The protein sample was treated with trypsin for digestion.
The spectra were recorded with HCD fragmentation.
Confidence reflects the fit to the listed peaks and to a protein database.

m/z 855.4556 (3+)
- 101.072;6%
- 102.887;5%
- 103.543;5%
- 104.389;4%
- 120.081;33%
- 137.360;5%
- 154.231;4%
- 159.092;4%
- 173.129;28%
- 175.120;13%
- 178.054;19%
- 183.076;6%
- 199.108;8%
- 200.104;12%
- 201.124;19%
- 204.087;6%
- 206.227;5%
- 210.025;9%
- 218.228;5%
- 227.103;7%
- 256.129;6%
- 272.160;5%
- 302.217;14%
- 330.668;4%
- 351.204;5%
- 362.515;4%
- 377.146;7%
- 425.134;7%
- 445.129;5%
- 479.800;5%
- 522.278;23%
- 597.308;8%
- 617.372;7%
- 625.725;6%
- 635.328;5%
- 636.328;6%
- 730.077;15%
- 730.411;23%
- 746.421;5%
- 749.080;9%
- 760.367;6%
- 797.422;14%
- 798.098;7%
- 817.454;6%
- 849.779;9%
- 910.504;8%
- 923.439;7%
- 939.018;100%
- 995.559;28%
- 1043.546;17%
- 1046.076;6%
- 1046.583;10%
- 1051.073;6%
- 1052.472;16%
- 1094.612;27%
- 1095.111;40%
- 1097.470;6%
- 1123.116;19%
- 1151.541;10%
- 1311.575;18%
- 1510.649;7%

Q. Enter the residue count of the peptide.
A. 25 residues in total.

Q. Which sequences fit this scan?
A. GDFGPTLGLLRPAPEPEAEGSAVKR
Probability: 99%

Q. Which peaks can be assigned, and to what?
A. 175.12 y1+, 617.37 y6+, 746.42 y7+, 817.45 y8+, 1043.55 y10+, 522.28 y10++, 635.33 y12++, 797.42 y15++, 910.50 y17++, 939.02 y18++, 995.56 y19++, 1046.08 y20++, 1094.61 y21++, 1123.12 y22++, 749.08 y22+++, 377.15 b4+, 849.78 precursor-NH3+++, 199.11 PT internal, 227.10 PE internal, 256.13 GPT internal, 272.16 TLG internal, 120.08 immonium F, 1046.58 y20++ iso1, 1095.11 y21++ iso1